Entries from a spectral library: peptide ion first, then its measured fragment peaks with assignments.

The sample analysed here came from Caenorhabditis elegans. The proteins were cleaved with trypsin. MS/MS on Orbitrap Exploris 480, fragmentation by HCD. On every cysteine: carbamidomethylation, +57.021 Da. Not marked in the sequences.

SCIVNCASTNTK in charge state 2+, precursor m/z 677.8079
129.102[11] = y1-H2O
146.667[7]
147.112[12] = y1
164.453[8]
175.119[23]
213.032[16]
248.068[72] = b2
260.823[9]
270.145[28]
314.112[15]
338.180[100]
356.150[10]
361.151[38] = b3
371.130[13]
400.424[8]
522.774[8]
550.285[11] = y5
600.234[10]
610.232[12]
613.749[66]
621.322[11] = y6
633.332[10]
645.750[91]
646.763[19]
659.316[9]
668.802[25] = precursor-H2O++
722.433[13]
732.690[11]
764.374[9]
796.337[17]
803.372[16]
867.372[27]
889.340[25]
895.394[59] = y8
953.325[42]
954.342[16]
967.437[10]
994.459[48] = y9
1045.220[9]
1107.557[26] = y10
Estimated probability: 99%

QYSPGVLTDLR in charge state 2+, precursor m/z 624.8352
120.080[8]
129.102[9] = int(GV-CO)
131.118[3]
136.075[12] = Y immonium
147.112[4]
155.081[10] = int(PG)
157.096[3] = int(GV)
169.133[3]
173.128[3]
175.118[10] = y1
185.092[4] = int(SP)
187.108[3]
187.144[7] = int(LT-CO)
197.128[3] = int(LT-H2O)
199.180[5]
201.122[3]
215.138[5] = int(LT)
219.112[3]
226.153[10]
233.131[3]
242.149[9]
244.165[5]
246.123[17]
247.105[23]
254.149[8] = int(PGV)
256.091[4]
264.133[39] = a2
274.118[19] = b2-H2O
275.100[12] = b2-NH3
288.201[68] = y2
292.127[22] = b2
296.196[3]
313.187[7]
341.218[4]
361.149[18] = b3-H2O
362.133[11] = b3-NH3
379.159[20] = b3
403.229[4] = y3
435.753[39] = y8++
459.184[3] = b4-NH3
479.266[7] = y9++
504.276[16] = y4
516.205[8] = b5-NH3
583.304[6] = int(PGVLTD)
606.818[5]
615.825[48] = precursor-H2O++
617.358[44] = y5
617.484[3]
670.338[3]
716.425[10] = y6
761.397[3]
773.447[28] = y7
823.877[3]
862.437[6]
863.438[8]
870.499[100] = y8
937.535[8]
939.529[4] = y9-H2O
940.516[3]
943.443[9] = b9-H2O
957.531[69] = y9
987.546[3]
1008.574[7]
1120.597[8] = y10
Estimated probability: 99%

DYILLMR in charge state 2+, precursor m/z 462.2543
120.080[18]
136.075[15] = Y immonium
173.128[6]
175.118[14] = y1
199.181[8]
227.177[4]
251.101[100] = a2
262.138[5]
279.096[31] = b2
280.103[5]
289.131[9] = y2-NH3
306.157[8] = y2
392.178[7] = b3
402.216[5] = y3-NH3
419.242[28] = y3
510.784[4]
532.324[92] = y4
611.453[4]
645.408[59] = y5
Estimated probability: 99%

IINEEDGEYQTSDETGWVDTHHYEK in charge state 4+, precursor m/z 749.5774
129.102[10] = y1-H2O
136.075[100] = Y immonium
147.112[9] = y1
159.090[7] = W immonium
175.120[5]
187.071[10] = int(GE)
189.638[7]
199.179[44] = a2
216.096[7] = int(NE-CO)
227.035[5]
227.175[18] = b2
244.091[8] = int(NE)
245.074[8]
286.103[5]
292.126[12] = int(YQ)
302.097[8] = int(EDG)
341.218[7] = b3
373.136[8] = int(NEE)
439.211[8] = y3
488.161[5] = int(NEED)
576.279[10] = y4
636.300[8] = y10++
636.788[6]
674.214[10]
686.813[10] = y11++
714.345[6]
733.371[5]
740.365[6]
740.877[10]
751.360[20]
771.365[7] = b7
787.309[6]
808.852[8] = y13++
809.342[13]
814.381[12] = y6
843.362[5] = y14-H2O++
852.368[24] = y14++
872.435[8]
882.370[9] = b8-H2O
883.365[9] = b8-NH3
884.381[8]
893.877[6] = y15-H2O++
900.389[21] = b8
902.891[43] = y15++
929.414[21] = y7
930.400[11]
943.483[11]
949.399[16]
957.914[6] = y16-H2O++
958.409[18] = y16-NH3++
1028.479[18] = y8
1030.937[6]
1039.954[8] = y17-NH3++
1048.954[7]
1063.422[6]
1185.952[7]
1199.480[7]
1271.562[14] = y10
1372.619[7] = y11
1680.349[7]
2374.508[7]
2960.561[15]
3059.246[12]
Estimated probability: 99%

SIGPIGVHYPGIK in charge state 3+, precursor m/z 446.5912
120.081[23]
127.086[16] = int(GP-CO)
128.106[4]
129.102[13] = y1-H2O
130.086[9] = y1-NH3
136.076[4] = Y immonium
143.117[5]
147.112[14] = y1
155.081[22] = int(GP)
173.128[100] = a2
175.118[17]
177.101[14]
183.149[8] = int(PI-CO)
196.144[4]
197.127[5]
197.164[3]
201.123[13] = b2
205.096[5]
211.143[5] = int(PI)
214.082[4]
214.155[3]
219.147[3]
240.170[4]
258.147[4] = b3
262.117[16]
263.089[2]
268.166[4] = int(IGP)
323.174[4]
325.186[5] = int(GPIG)
345.181[3]
347.205[3]
357.700[4] = y6++
360.878[3] = y10+++
387.221[6]
396.258[6] = y4-H2O
414.271[18] = y4
416.228[5]
429.247[3]
435.745[5] = y8++
437.741[12]
451.232[8]
452.744[3]
515.291[20]
516.294[27]
540.812[6] = y10++
561.315[4]
563.295[7]
564.305[7]
569.320[25] = y11++
577.332[7] = y5
651.344[12]
685.406[3]
686.405[9]
714.394[8] = y6
724.380[6]
773.421[5]
774.440[3]
775.427[3]
803.402[3]
870.480[19] = y8
878.458[5]
983.580[4]
992.559[4]
Estimated probability: 99%